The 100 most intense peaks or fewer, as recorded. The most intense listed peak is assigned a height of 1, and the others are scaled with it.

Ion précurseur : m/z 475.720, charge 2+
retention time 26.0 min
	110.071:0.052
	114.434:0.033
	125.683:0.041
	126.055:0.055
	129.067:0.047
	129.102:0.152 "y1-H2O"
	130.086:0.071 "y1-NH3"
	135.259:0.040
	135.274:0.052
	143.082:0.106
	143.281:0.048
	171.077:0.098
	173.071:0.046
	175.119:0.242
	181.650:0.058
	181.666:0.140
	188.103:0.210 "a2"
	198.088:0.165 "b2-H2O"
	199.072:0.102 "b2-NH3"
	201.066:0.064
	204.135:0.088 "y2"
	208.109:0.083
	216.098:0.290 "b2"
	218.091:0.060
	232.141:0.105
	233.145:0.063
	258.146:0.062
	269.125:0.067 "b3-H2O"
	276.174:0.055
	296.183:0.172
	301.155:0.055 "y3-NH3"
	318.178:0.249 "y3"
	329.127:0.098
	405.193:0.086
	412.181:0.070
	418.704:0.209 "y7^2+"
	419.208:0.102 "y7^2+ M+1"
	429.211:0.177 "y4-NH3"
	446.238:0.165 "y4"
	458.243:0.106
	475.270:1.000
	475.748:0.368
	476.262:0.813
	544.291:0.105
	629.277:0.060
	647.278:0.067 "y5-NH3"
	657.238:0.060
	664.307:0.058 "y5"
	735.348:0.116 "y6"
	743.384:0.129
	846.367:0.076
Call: NTAW(+31.99)QNGK
Conf.: 90%
Could also be: none in contention
Modifications: dioxidation on W4
Monoisotopic mass: 949.4254 Da
Bonds covered: 6 of 7
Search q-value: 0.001
Organism: Mycobacterium tuberculosis
Neutral mass: 949.425 Da
Residues whose order the peaks leave open: G7-K8

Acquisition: The biological material was derived from Mycobacterium tuberculosis H37Rv. Enzyme: trypsin. For these measurements the instrument was Orbitrap Eclipse.